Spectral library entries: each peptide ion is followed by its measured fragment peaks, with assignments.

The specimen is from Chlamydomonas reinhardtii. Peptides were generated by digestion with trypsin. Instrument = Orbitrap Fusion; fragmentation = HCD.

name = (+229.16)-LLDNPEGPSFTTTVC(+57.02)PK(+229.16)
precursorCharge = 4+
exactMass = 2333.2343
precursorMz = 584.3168
| Product m/z | I(rel) | Ion |
| ----- | ----- | ----- |
| 116.016 | 2 |  |
| 120.081 | 8 | immonium F |
| 133.043 | 13 | immonium C(cam) |
| 167.082 | 5 | internal-PS-18 |
| 173.128 | 2 |  |
| 173.466 | 3 |  |
| 185.092 | 5 | internal-PS |
| 199.108 | 3 | internal-PE-28 |
| 213.069 | 1 |  |
| 224.104 | 4 | internal-GPS-18 |
| 227.103 | 5 | internal-PE |
| 230.171 | 6 | cleaved tag |
| 237.168 | 13 | y2(2+) |
| 242.114 | 3 | internal-GPS |
| 249.122 | 1 | internal-FT |
| 260.106 | 1 | internal-VC(+57.02) |
| 268.130 | 2 |  |
| 284.124 | 4 | internal-PEG |
| 286.141 | 1 |  |
| 308.178 | 3 |  |
| 308.675 | 1 |  |
| 314.150 | 3 | internal-PSF-18 |
| 317.183 | 10 | y3(2+) |
| 332.160 | 2 | internal-PSF |
| 343.175 | 1 |  |
| 343.251 | 4 | b1 |
| 369.224 | 2 |  |
| 371.172 | 1 |  |
| 376.276 | 23 | y1 |
| 391.732 | 2 |  |
| 415.199 | 4 |  |
| 433.207 | 2 | internal-PSFT |
| 433.746 | 2 |  |
| 441.704 | 2 |  |
| 447.744 | 7 |  |
| 450.199 | 2 |  |
| 451.209 | 1 |  |
| 454.209 | 2 |  |
| 456.257 | 1 |  |
| 456.339 | 5 | b2 |
| 472.221 | 3 |  |
| 472.327 | 3 |  |
| 473.329 | 100 | y2 |
| 476.260 | 2 |  |
| 484.766 | 2 |  |
| 490.230 | 2 |  |
| 517.260 | 2 |  |
| 554.298 | 1 |  |
| 555.256 | 1 |  |
| 559.292 | 3 |  |
| 567.804 | 2 |  |
| 568.300 | 3 |  |
| 570.369 | 1 |  |
| 571.366 | 24 | b3 |
| 573.271 | 2 |  |
| 588.391 | 2 |  |
| 597.269 | 2 |  |
| 599.281 | 2 |  |
| 615.363 | 3 |  |
| 616.337 | 3 | y3-17 |
| 617.291 | 2 |  |
| 632.351 | 1 |  |
| 632.826 | 2 |  |
| 633.360 | 41 | y3 |
| 640.387 | 2 |  |
| 641.321 | 2 |  |
| 641.838 | 2 |  |
| 656.305 | 2 |  |
| 657.412 | 3 | a4 |
| 667.400 | 2 | b4-18 |
| 668.391 | 3 |  |
| 674.319 | 3 |  |
| 684.409 | 2 |  |
| 685.410 | 77 | b4 |
| 691.862 | 2 |  |
| 692.357 | 2 |  |
| 698.327 | 2 |  |
| 700.870 | 4 |  |
| 716.352 | 2 |  |
| 732.429 | 9 | y4 |
| 742.390 | 1 |  |
| 755.378 | 2 |  |
| 773.384 | 1 |  |
| 775.394 | 2 |  |
| 793.412 | 2 |  |
| 833.475 | 5 | y5 |
| 882.396 | 2 |  |
| 883.532 | 2 |  |
| 894.486 | 2 | b6-17 |
| 900.409 | 2 |  |
| 911.506 | 24 | b6 |
| 934.529 | 5 | y6 |
| 951.501 | 2 | b7-17 |
| 968.527 | 22 | b7 |
| 1035.573 | 4 | y7 |
| 1117.566 | 2 |  |
| 1134.601 | 4 | b9-18 |
| 1135.597 | 4 | b9-18 isotope |
| 1152.607 | 3 | b9 |
| 1299.682 | 2 | b10 |
Assignment confidence: secure

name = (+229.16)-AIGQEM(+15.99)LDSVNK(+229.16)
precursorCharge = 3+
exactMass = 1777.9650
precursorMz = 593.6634
| Product m/z | I(rel) | Ion |
| ----- | ----- | ----- |
| 159.112 | 4 |  |
| 169.096 | 2 |  |
| 173.481 | 3 |  |
| 203.066 | 3 | internal-DS |
| 204.133 | 3 |  |
| 213.086 | 3 |  |
| 229.118 | 3 | internal-LD |
| 230.171 | 15 | cleaved tag |
| 233.132 | 3 | internal-M(+15.99)L-28 |
| 256.129 | 2 |  |
| 259.076 | 6 | internal-EM(+15.99)-18 |
| 261.127 | 4 | internal-M(+15.99)L |
| 273.210 | 2 | a1 |
| 277.085 | 12 | internal-EM(+15.99) |
| 286.193 | 2 |  |
| 298.103 | 3 |  |
| 298.140 | 2 | internal-LDS-18 |
| 300.190 | 6 |  |
| 301.207 | 8 | b1 |
| 316.149 | 3 | internal-LDS |
| 355.071 | 7 |  |
| 355.704 | 2 |  |
| 356.069 | 2 |  |
| 364.712 | 14 |  |
| 376.157 | 5 | internal-M(+15.99)LD |
| 376.276 | 21 | y1 |
| 383.228 | 2 |  |
| 386.298 | 2 | a2 |
| 388.119 | 3 |  |
| 397.716 | 3 |  |
| 405.146 | 2 | internal-QEM(+15.99) |
| 406.231 | 2 |  |
| 414.292 | 27 | b2 |
| 420.709 | 2 |  |
| 429.224 | 5 |  |
| 429.719 | 4 |  |
| 438.229 | 21 |  |
| 445.139 | 4 |  |
| 448.774 | 7 |  |
| 471.314 | 19 | b3 |
| 473.292 | 8 | y2-17 |
| 475.291 | 2 |  |
| 484.296 | 2 |  |
| 488.339 | 6 |  |
| 489.314 | 5 |  |
| 490.320 | 100 | y2 |
| 501.288 | 2 |  |
| 511.279 | 2 |  |
| 511.778 | 3 |  |
| 520.285 | 12 |  |
| 552.830 | 6 |  |
| 553.325 | 9 |  |
| 554.797 | 4 |  |
| 563.804 | 3 |  |
| 566.328 | 3 |  |
| 571.377 | 9 | y3-18 |
| 572.329 | 6 | precursor-64(3+) |
| 584.868 | 2 |  |
| 589.388 | 25 | y3 |
| 590.405 | 5 |  |
| 598.370 | 3 |  |
| 599.372 | 52 | b4 |
| 613.387 | 6 |  |
| 658.414 | 2 | y4-18 |
| 659.399 | 4 | y4-17 |
| 672.376 | 3 |  |
| 675.418 | 2 |  |
| 676.421 | 49 | y4 |
| 700.422 | 8 | a5 |
| 711.391 | 5 | b5-17 |
| 712.455 | 4 |  |
| 727.419 | 4 |  |
| 728.416 | 68 | b5 |
| 769.480 | 3 |  |
| 771.455 | 2 |  |
| 773.439 | 8 | y5-18 |
| 783.461 | 2 |  |
| 784.462 | 2 |  |
| 790.446 | 2 |  |
| 791.448 | 44 | y5 |
| 811.455 | 13 | b6-64 |
| 826.511 | 2 |  |
| 840.417 | 3 |  |
| 852.515 | 3 |  |
| 858.422 | 4 | b6-17 |
| 870.522 | 5 |  |
| 874.453 | 3 |  |
| 875.453 | 42 | b6 |
| 886.517 | 3 | y6-18 |
| 904.534 | 14 | y6 |
| 924.530 | 2 |  |
| 983.599 | 3 |  |
| 988.542 | 7 | b7 |
| 1039.560 | 6 | b8-64 |
| 1103.560 | 5 | b8 |
| 1108.573 | 2 |  |
| 1126.622 | 2 |  |
| 1172.594 | 7 | b9-18 |
| 1173.582 | 3 |  |
| 1190.605 | 3 | b9 |
Assignment confidence: secure

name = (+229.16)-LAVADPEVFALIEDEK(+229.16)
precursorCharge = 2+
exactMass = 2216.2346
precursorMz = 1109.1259
| Product m/z | I(rel) | Ion |
| ----- | ----- | ----- |
| 107.055 | 3 |  |
| 107.759 | 3 |  |
| 110.603 | 3 |  |
| 122.799 | 3 |  |
| 135.712 | 4 |  |
| 173.460 | 14 |  |
| 173.479 | 36 |  |
| 230.170 | 22 | cleaved tag |
| 251.320 | 7 |  |
| 253.298 | 6 |  |
| 266.173 | 11 |  |
| 283.481 | 7 |  |
| 311.129 | 7 |  |
| 315.257 | 10 | a1 |
| 320.333 | 8 |  |
| 343.256 | 19 | b1 |
| 414.292 | 28 | b2 |
| 449.617 | 7 |  |
| 505.323 | 19 | y2 |
| 511.350 | 10 |  |
| 513.361 | 28 | b3 |
| 526.047 | 7 |  |
| 557.765 | 9 |  |
| 578.859 | 7 |  |
| 584.400 | 15 | b4 |
| 620.355 | 8 | y3 |
| 699.426 | 100 | b5 |
| 701.972 | 7 |  |
| 749.391 | 16 | y4 |
| 829.626 | 9 |  |
| 834.734 | 8 |  |
| 871.627 | 7 |  |
| 906.508 | 8 |  |
| 909.554 | 9 |  |
| 925.522 | 12 | b7 |
| 932.216 | 8 |  |
| 975.553 | 9 | y6 |
| 1009.593 | 9 |  |
| 1012.334 | 8 |  |
| 1024.572 | 9 | b8 |
| 1042.550 | 7 |  |
| 1046.590 | 11 | y7 |
| 1193.655 | 13 | y8 |
| 1194.664 | 14 | y8 isotope |
| 1283.680 | 8 |  |
| 1293.773 | 8 |  |
| 1445.643 | 8 |  |
| 1450.548 | 7 |  |
| 1491.097 | 7 |  |
| 1518.841 | 48 | y11 |
| 1590.421 | 8 |  |
| 1930.335 | 9 |  |
Assignment confidence: secure

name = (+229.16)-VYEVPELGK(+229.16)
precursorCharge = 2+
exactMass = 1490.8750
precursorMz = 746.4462
| Product m/z | I(rel) | Ion |
| ----- | ----- | ----- |
| 120.081 | 3 |  |
| 136.076 | 2 | immonium Y |
| 173.150 | 3 |  |
| 173.464 | 8 |  |
| 173.483 | 5 |  |
| 175.119 | 4 |  |
| 176.160 | 2 |  |
| 186.153 | 2 |  |
| 229.168 | 2 |  |
| 230.170 | 37 | cleaved tag |
| 248.182 | 2 |  |
| 274.188 | 6 |  |
| 288.202 | 2 |  |
| 293.113 | 2 | internal-YE |
| 301.244 | 16 | a1 |
| 315.263 | 2 |  |
| 329.238 | 31 | b1 |
| 343.254 | 2 |  |
| 376.276 | 14 | y1 |
| 392.182 | 2 | internal-YEV |
| 433.297 | 14 | y2 |
| 458.282 | 6 |  |
| 491.305 | 2 |  |
| 492.303 | 11 | b2 |
| 539.340 | 3 |  |
| 546.382 | 16 | y3 |
| 557.347 | 2 |  |
| 560.319 | 4 |  |
| 593.351 | 6 | a3 |
| 594.377 | 2 |  |
| 615.350 | 3 |  |
| 617.362 | 3 |  |
| 620.350 | 3 |  |
| 621.346 | 58 | b3 |
| 640.384 | 5 |  |
| 644.372 | 2 |  |
| 649.378 | 2 |  |
| 652.904 | 2 |  |
| 675.430 | 3 | y4 |
| 685.264 | 2 |  |
| 692.420 | 11 | a4 |
| 695.251 | 2 |  |
| 703.409 | 3 |  |
| 704.400 | 2 |  |
| 713.907 | 3 |  |
| 714.415 | 22 |  |
| 719.408 | 2 |  |
| 720.414 | 56 | b4 |
| 722.157 | 2 |  |
| 724.919 | 2 |  |
| 725.733 | 2 |  |
| 736.920 | 3 |  |
| 737.442 | 8 | precursor-18(2+) |
| 737.930 | 5 | precursor-17(2+) |
| 753.476 | 2 |  |
| 754.477 | 2 |  |
| 763.384 | 2 |  |
| 767.404 | 4 |  |
| 771.475 | 5 |  |
| 772.478 | 100 | y5 |
| 811.446 | 2 |  |
| 817.452 | 3 |  |
| 859.523 | 2 |  |
| 871.546 | 19 | y6 |
| 888.507 | 3 |  |
| 889.498 | 2 |  |
| 918.508 | 2 |  |
| 932.458 | 2 |  |
| 933.475 | 4 |  |
| 934.494 | 2 |  |
| 946.506 | 10 | b6 |
| 947.496 | 3 |  |
| 960.492 | 2 |  |
| 960.980 | 4 |  |
| 978.369 | 2 |  |
| 982.574 | 3 | y7-18 |
| 1000.594 | 10 | y7 |
| 1008.534 | 2 |  |
| 1013.498 | 3 |  |
| 1014.476 | 3 |  |
| 1035.530 | 2 |  |
| 1040.535 | 2 |  |
| 1041.586 | 2 | b7-18 |
| 1059.595 | 7 | b7 |
| 1110.548 | 2 |  |
| 1116.618 | 3 | b8 |
| 1128.557 | 2 |  |
| 1134.619 | 2 |  |
| 1150.542 | 2 |  |
| 1154.631 | 2 |  |
| 1163.652 | 34 | y8 |
| 1205.606 | 3 |  |
| 1262.736 | 10 |  |
| 1263.705 | 4 |  |
| 1318.740 | 2 |  |
| 1319.742 | 3 |  |
| 1333.740 | 2 |  |
| 1334.754 | 23 |  |
| 1336.772 | 23 |  |
| 1337.767 | 34 |  |
Assignment confidence: secure

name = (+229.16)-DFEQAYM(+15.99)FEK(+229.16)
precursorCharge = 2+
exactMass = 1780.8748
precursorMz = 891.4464
| Product m/z | I(rel) | Ion |
| ----- | ----- | ----- |
| 136.075 | 2 | immonium Y |
| 171.076 | 2 |  |
| 173.462 | 4 |  |
| 173.481 | 6 |  |
| 175.118 | 3 |  |
| 230.171 | 17 | cleaved tag |
| 240.097 | 2 |  |
| 240.197 | 1 |  |
| 248.180 | 2 |  |
| 273.212 | 3 |  |
| 318.583 | 1 |  |
| 329.241 | 2 |  |
| 345.198 | 8 | b1 |
| 376.276 | 14 | y1 |
| 430.287 | 2 |  |
| 433.297 | 2 |  |
| 459.262 | 2 |  |
| 464.270 | 2 | a2 |
| 467.210 | 1 |  |
| 475.240 | 1 |  |
| 492.265 | 2 | b2 |
| 503.975 | 1 |  |
| 505.317 | 4 | y2 |
| 548.098 | 1 |  |
| 564.359 | 2 |  |
| 573.253 | 2 |  |
| 593.310 | 3 | a3 |
| 599.359 | 1 |  |
| 621.308 | 9 | b3 |
| 650.366 | 2 |  |
| 652.386 | 4 | y3 |
| 658.852 | 5 |  |
| 689.376 | 4 |  |
| 716.344 | 2 |  |
| 721.374 | 3 | a4 |
| 735.427 | 7 | y4-64 |
| 744.442 | 2 |  |
| 749.371 | 10 | b4 |
| 750.361 | 4 |  |
| 762.426 | 1 |  |
| 785.429 | 2 |  |
| 793.427 | 2 |  |
| 794.414 | 2 |  |
| 798.857 | 1 |  |
| 799.425 | 3 | y4 |
| 806.423 | 2 |  |
| 816.428 | 2 |  |
| 817.413 | 2 |  |
| 820.402 | 12 | b5 |
| 835.770 | 2 |  |
| 838.446 | 2 |  |
| 848.487 | 2 |  |
| 850.447 | 4 |  |
| 851.433 | 4 |  |
| 855.463 | 2 |  |
| 859.447 | 100 | precursor-64(2+) |
| 870.464 | 2 |  |
| 876.451 | 2 |  |
| 882.446 | 3 | precursor-18(2+) |
| 883.933 | 4 |  |
| 885.481 | 2 |  |
| 898.489 | 6 | y5-64 |
| 931.505 | 2 |  |
| 934.443 | 2 |  |
| 955.468 | 11 | a6 |
| 962.498 | 2 | y5 |
| 969.534 | 7 |  |
| 975.510 | 3 |  |
| 983.470 | 8 | b6 |
| 990.491 | 2 |  |
| 993.527 | 2 |  |
| 1017.471 | 2 |  |
| 1046.576 | 2 |  |
| 1066.507 | 3 | b7-64 |
| 1067.533 | 2 |  |
| 1097.583 | 4 | y7-64 |
| 1108.084 | 2 |  |
| 1124.011 | 1 |  |
| 1144.583 | 2 |  |
| 1159.572 | 2 |  |
| 1160.561 | 2 |  |
| 1161.587 | 3 | y7 |
| 1179.979 | 1 |  |
| 1213.570 | 1 | b8-64 |
| 1226.624 | 3 | y8-64 |
| 1237.629 | 2 |  |
| 1277.524 | 2 |  |
| 1307.643 | 2 |  |
| 1342.609 | 2 | b9-64 |
| 1343.634 | 3 |  |
| 1453.757 | 2 |  |
| 1477.726 | 3 |  |
| 1478.709 | 2 |  |
| 1560.766 | 2 |  |
| 1561.768 | 4 |  |
| 1562.776 | 6 |  |
| 1563.734 | 7 |  |
| 1564.772 | 4 |  |
| 1627.788 | 2 |  |
| 1629.817 | 2 |  |
Assignment confidence: secure